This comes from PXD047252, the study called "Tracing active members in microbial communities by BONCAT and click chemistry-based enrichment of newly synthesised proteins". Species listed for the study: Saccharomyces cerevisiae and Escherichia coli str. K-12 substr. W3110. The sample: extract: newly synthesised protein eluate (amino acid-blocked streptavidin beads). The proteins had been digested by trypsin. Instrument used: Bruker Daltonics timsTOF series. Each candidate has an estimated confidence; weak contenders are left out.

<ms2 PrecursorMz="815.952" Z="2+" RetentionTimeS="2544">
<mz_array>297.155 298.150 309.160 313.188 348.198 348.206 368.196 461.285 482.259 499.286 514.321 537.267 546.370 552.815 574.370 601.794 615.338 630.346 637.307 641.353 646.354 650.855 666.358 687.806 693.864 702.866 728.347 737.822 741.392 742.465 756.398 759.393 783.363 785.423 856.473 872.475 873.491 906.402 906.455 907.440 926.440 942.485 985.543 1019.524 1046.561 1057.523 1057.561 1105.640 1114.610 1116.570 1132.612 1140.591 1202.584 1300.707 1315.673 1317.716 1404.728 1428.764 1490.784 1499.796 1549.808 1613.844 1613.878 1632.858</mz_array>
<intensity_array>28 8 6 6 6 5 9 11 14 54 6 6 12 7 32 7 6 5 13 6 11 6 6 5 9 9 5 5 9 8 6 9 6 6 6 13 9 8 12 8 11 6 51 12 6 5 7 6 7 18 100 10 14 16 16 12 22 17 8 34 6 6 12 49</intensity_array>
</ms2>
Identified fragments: [(499.286, "y5"), (646.354, "y6"), (1057.523, "y10"), (1404.728, "y13"), (702.866, "y13++"), (461.285, "b4"), (574.370, "b5"), (742.465, "b7"), (985.543, "b9"), (1132.612, "b10"), (615.338, "b11++"), (1300.707, "b12"), (650.855, "b12++"), (1428.764, "b13"), (1499.796, "b14"), (313.188, "y3-H2O"), (482.259, "y5-NH3"), (693.864, "y13-H2O++"), (1114.610, "b10-H2O"), (741.392, "b14-H2O++"), (297.155, "int(PAQ)"), (368.196, "int(PAQA)")]
Ranked matches:
#1 LLPHIPADQFPAQAL - 0.99
Calculated mass: 1629.8879 Da | Explained intensity: 54% | Protein match: Tryptophanase (tnaA, Q8XB34) | Residues: 367-381 | Taxon: Escherichia coli